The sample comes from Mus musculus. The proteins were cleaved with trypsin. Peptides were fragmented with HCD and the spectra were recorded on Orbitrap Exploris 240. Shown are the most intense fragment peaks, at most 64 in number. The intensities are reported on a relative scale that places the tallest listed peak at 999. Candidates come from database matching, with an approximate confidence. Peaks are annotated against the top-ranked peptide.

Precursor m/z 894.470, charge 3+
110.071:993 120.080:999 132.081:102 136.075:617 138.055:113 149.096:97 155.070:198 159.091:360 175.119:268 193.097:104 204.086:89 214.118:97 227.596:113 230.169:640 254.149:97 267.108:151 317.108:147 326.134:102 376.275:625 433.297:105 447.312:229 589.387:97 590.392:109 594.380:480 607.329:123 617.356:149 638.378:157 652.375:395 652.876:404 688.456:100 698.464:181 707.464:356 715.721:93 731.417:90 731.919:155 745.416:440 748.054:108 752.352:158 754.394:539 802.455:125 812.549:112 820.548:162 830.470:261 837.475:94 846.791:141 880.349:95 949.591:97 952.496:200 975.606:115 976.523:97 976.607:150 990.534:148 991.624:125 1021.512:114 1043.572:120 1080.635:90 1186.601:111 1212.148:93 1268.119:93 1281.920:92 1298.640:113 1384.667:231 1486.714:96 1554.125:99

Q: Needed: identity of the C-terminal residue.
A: Lysine, symbol K.

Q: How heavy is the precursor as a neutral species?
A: 2680.388 Da, calculated as (m/z − 1.00728) × 3.

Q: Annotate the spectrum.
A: 376.275 y1 +K(+229.16), 447.312 y2 +A, 594.380 y3 +F, 707.464 y4 +I, 820.548 y5 +I, 949.591 y6 +E, 1080.635 y7 +M, 607.329 b3 +(+229.16)-FET, 754.394 b4 +F, 952.496 b6 +PT, 1186.601 b8 +SF, 1021.512 b7-H2O, 317.108 internal SND, 120.080 imm. F, 230.169 intact tag

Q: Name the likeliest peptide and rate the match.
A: (+229.16)-FETFPTSFSNDVMEIIFAK(+229.16)
Probability: 0.99
Close rivals: none found

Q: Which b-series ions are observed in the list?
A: b3, b4, b6 and b8.

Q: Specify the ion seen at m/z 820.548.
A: m/z 820.548 corresponds to y5, i.e. the last 5 residues (IIFAK), charge 1+.

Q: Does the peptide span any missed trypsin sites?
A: Missed cleavages: none.